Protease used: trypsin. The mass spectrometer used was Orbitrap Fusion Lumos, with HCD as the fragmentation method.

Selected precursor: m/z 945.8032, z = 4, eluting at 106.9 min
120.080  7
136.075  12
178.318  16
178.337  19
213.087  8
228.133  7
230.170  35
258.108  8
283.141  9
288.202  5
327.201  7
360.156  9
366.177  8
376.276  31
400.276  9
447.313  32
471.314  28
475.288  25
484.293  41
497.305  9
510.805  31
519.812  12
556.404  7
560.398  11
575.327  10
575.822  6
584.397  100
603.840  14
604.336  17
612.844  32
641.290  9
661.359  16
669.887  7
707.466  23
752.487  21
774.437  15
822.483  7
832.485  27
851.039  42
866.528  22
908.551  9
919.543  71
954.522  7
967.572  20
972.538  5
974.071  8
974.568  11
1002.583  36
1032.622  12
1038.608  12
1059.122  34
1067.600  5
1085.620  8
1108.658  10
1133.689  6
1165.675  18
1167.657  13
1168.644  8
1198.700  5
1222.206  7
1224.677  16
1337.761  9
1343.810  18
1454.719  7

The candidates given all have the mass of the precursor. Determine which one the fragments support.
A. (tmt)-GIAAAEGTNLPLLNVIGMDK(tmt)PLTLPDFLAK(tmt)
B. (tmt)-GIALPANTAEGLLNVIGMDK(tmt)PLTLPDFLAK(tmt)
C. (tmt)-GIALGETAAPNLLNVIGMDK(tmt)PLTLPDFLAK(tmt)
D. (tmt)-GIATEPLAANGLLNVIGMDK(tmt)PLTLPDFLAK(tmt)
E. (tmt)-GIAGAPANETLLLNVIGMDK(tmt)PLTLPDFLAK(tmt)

B: (tmt)-GIALPANTAEGLLNVIGMDK(tmt)PLTLPDFLAK(tmt). b and y ions with a match: 21 for A, 26 for B, 22 for C, 22 for D and 21 for E.

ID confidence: near certain
Fragment assignments: 376.276 (y1+) | 447.313 (y2+) | 560.398 (y3+) | 707.466 (y4+) | 822.483 (y5+) | 919.543 (y6+) | 1032.622 (y7+) | 1133.689 (y8+) | 1343.810 (y10+) | 851.039 (y11++) | 908.551 (y12++) | 974.071 (y13++) | 1002.583 (y14++) | 1059.122 (y15++) | 1108.658 (y16++) | 1165.675 (y17++) | 400.276 (b2+) | 471.314 (b3+) | 584.397 (b4+) | 752.487 (b6+) | 866.528 (b7+) | 967.572 (b8+) | 1038.608 (b9+) | 1167.657 (b10+) | 1224.677 (b11+) | 1337.761 (b12+) | 556.404 (a4+) | 213.087 (int. PD) | 228.133 (int. LN) | 258.108 (int. AEG) | 283.141 (int. PAN) | 327.201 (int. LNV) | 360.156 (int. PDF) | 120.080 (imm(F)) | 230.170 (intact tag) | 974.568 (y13++ isotope)